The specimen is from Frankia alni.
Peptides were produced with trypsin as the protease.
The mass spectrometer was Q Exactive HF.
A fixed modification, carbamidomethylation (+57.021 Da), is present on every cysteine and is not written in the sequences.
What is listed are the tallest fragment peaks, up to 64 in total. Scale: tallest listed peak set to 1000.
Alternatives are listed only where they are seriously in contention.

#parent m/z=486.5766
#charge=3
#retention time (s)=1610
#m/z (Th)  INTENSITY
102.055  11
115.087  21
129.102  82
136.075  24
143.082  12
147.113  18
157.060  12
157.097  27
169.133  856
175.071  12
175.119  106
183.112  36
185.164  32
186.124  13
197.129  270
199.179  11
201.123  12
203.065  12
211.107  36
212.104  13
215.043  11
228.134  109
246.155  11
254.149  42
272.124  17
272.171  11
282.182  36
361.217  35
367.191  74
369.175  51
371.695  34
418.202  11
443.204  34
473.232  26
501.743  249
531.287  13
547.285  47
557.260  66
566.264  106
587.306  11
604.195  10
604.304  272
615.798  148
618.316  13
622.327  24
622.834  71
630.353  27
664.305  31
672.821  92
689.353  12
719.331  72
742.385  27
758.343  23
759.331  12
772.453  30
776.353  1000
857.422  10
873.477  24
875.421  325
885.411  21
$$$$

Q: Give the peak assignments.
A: 175.12 is y1; 367.19 is y6++; 473.23 is y8++; 501.74 is y9++; 566.26 is y10++; 615.80 is y11++; 672.82 is y12++; 228.13 is b2; 587.31 is y5-NH3; 557.26 is y10-H2O++; 664.31 is y12-NH3++; 211.11 is b2-NH3; 272.12 is internal EAA; 102.06 is imm(E)

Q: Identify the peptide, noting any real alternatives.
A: LNVEGPDEAAMRR
How sure: 0.99
Other possibilities: none

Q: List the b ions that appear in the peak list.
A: b2.

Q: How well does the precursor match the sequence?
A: Since the calculated m/z is 486.5770, the error works out to -0.9 ppm.